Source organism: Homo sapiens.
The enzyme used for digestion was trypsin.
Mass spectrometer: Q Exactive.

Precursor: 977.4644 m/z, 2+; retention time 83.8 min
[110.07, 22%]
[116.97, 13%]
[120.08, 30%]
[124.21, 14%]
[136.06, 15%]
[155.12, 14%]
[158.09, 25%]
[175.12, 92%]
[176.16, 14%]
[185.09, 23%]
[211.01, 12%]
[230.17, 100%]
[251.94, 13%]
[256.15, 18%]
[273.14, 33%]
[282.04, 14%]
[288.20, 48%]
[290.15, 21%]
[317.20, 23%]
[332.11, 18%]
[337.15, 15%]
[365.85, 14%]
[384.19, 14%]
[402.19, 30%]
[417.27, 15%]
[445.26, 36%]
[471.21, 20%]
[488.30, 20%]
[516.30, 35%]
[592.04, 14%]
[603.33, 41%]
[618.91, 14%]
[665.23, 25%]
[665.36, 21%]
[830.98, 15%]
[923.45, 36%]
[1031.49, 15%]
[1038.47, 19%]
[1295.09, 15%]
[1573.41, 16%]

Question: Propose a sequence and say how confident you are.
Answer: (+229.16)-SQASPSEDEETFELR, confident

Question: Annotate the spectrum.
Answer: 120.08 = Imm-F | 158.09 = y1-NH3 | 175.12 = y1 | 185.09 = int(SP) | 230.17 = whole tag | 288.20 = y2 | 317.20 = b1 | 332.11 = int(SED) | 384.19 = int(QASP) | 417.27 = a2 | 445.26 = b2 | 488.30 = a3 | 516.30 = b3 | 603.33 = b4 | 665.36 = y5 | 923.45 = y7 | 1031.49 = b8 | 1038.47 = y8

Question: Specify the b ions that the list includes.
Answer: b1, b2, b3, b4 and b8.